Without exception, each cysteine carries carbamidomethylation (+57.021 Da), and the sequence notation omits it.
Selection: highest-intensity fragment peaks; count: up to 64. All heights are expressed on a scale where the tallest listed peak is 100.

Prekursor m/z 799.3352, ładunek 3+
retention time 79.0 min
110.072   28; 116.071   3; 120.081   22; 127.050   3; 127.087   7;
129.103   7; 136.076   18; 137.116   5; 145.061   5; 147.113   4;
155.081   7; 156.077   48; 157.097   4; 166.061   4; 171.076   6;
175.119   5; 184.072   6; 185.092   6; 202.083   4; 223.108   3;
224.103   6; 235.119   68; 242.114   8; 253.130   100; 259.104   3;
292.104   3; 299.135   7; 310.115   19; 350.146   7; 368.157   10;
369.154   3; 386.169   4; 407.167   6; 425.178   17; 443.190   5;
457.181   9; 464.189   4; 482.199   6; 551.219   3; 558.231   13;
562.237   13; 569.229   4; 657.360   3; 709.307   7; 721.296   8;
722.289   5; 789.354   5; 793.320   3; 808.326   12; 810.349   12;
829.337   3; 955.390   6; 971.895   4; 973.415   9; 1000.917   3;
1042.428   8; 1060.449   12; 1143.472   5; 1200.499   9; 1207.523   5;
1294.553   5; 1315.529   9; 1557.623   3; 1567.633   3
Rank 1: GSGPSGGSGGGAN[Deamidated]GTSFSYTFHGDPH (98%)
Modifications: deamidation on N13
Formula: C101H138N30O39
Monoisotopic mass: 2394.9737 Da
Precursor mass error: +4.2 ppm
Matched intensity: 79%
Cleavages seen: 17 of 25
From protein: DnaJ homolog subfamily B member 1 (DNAJB1, P25685)
Protein positions: 74-99
Ions assigned: y1 at 156.077 | y2 at 253.130 | y3 at 368.157 | y4 at 425.178 | y5 at 562.237 | y6 at 709.307 | y7 at 810.349 | y8 at 973.415 | y9 at 1060.449 | y10 at 1207.523 | y11 at 1294.553 | y14 at 1567.633 | b2 at 145.061 | b3 at 202.083 | b4 at 299.135 | b5 at 386.169 | b6 at 443.190 | b12 at 829.337 | y2-18 at 235.119 | y3-18 at 350.146 | y4-18 at 407.167 | y9-18 at 1042.428 | b2-18 at 127.050 | b3-18 at 184.072 | b7-18 at 482.199 | b8-18 at 569.229 | precursor-18^3+ at 793.320 | internal GP-28 at 127.087 | internal GP at 155.081 | internal PS-28 at 157.097 | internal PS at 185.092 | internal SGP-18 at 224.103 | internal SGP at 242.114 | internal GGSG at 259.104 | internal HGD at 310.115 | internal FHGD at 457.181 | imm(H) at 110.072 | imm(F) at 120.081 | imm(Y) at 136.076

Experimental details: Biological source: Homo sapiens. The sample: material: breast tumour tissue (FFPE) spiked with super-SILAC mix. The data were collected using HCD fragmentation.